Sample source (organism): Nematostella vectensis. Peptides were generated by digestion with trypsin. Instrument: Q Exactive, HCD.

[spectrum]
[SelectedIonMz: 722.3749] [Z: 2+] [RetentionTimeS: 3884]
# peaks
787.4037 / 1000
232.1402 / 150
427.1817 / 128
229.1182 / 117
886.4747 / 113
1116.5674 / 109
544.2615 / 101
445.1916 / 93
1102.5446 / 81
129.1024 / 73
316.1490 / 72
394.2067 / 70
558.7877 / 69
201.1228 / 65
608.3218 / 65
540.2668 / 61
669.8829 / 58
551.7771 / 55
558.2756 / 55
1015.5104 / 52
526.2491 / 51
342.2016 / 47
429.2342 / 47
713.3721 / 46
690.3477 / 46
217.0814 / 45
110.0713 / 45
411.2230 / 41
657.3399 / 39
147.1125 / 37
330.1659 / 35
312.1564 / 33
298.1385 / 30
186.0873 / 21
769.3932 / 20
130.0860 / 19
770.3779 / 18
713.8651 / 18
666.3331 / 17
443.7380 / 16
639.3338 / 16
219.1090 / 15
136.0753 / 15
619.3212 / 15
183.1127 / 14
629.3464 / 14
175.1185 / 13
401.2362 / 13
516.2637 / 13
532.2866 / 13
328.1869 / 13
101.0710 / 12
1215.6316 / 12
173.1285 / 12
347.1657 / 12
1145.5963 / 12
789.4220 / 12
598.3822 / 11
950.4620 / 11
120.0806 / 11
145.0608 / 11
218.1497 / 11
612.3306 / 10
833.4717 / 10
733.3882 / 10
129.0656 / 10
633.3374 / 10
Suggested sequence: IDLSEVPGTGKDGR [very strong, 99%]
Formula: C60H102N18O23
Calculated monoisotopic mass: 1442.7365 Da
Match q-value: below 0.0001
Protein's organism: Nematostella vectensis
Measured neutral mass: 1442.735 Da
Order taken from the database: I1-D2, G10-K11
Fragment ions: y8 at 787.4037; y2 at 232.1402; b2 at 229.1182; y9 at 886.4747; DLSE internal at 445.1916; y11 at 1102.5446; DLS internal at 316.1490; y8^2+ at 394.2067; a2 at 201.1228; y12^2+ at 608.3218; b5-18 at 540.2668; y11^2+ at 551.7771; b5 at 558.2756; y10 at 1015.5104; b3 at 342.2016; b4 at 429.2342; p-18^2+ at 713.3721; y7 at 690.3477; SE internal at 217.0814; b4-18 at 411.2230; b6 at 657.3399; LSE internal at 330.1659; LSE-18 internal at 312.1564; DLS-18 internal at 298.1385; y8-18 at 769.3932; y8-17 at 770.3779; p-17^2+ at 713.8651; y9^2+ at 443.7380; b6-18 at 639.3338; a6 at 629.3464; y1 at 175.1185; a4 at 401.2362; y5 at 532.2866; y12 at 1215.6316; y3 at 347.1657; y6 at 633.3374